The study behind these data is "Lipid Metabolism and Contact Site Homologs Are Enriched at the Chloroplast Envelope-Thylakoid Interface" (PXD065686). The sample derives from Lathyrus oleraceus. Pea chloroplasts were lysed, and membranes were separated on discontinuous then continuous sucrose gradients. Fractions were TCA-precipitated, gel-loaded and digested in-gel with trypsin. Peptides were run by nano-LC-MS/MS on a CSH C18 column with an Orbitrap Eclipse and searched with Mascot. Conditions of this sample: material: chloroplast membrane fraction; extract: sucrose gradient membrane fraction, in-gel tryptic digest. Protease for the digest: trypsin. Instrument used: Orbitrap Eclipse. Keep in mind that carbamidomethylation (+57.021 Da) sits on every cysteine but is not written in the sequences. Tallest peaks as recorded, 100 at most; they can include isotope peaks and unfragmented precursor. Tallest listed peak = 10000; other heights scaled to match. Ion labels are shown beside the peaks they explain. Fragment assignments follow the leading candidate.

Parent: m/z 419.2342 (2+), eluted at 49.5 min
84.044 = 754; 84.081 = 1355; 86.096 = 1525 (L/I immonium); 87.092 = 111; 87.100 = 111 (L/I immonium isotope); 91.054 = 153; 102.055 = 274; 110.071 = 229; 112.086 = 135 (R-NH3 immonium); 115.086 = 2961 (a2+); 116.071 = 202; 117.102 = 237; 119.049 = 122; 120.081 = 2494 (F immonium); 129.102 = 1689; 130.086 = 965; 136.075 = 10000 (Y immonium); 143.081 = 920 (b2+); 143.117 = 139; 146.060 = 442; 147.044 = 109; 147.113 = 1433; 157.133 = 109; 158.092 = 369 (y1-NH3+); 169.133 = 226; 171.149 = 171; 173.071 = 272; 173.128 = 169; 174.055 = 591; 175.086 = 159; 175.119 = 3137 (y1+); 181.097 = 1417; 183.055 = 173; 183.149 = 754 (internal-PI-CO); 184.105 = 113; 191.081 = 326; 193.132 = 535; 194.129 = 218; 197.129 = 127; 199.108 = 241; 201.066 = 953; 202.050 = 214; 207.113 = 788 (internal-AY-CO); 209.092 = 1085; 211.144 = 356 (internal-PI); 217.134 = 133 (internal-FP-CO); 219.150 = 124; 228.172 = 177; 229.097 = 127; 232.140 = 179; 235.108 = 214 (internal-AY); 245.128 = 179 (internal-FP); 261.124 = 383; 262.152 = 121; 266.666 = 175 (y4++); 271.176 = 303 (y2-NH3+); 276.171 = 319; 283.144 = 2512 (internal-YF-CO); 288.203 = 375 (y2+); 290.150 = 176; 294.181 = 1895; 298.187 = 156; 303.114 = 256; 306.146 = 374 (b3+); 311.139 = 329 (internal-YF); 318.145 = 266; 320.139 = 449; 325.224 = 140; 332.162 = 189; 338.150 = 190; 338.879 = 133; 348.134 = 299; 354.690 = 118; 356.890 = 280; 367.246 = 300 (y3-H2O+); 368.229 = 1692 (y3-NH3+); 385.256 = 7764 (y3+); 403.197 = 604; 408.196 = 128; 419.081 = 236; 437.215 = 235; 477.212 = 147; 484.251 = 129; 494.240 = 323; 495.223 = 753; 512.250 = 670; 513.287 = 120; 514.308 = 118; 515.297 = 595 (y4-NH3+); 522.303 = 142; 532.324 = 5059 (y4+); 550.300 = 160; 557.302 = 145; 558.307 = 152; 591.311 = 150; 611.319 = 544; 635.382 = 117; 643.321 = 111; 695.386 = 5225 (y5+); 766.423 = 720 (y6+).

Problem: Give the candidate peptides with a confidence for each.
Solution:
  AAYFPIR, 99%

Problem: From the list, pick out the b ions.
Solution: b2 and b3.

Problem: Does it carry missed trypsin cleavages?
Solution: None.

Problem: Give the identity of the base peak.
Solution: That peak, m/z 136.075, is Y immonium: the immonium ion of tyrosine.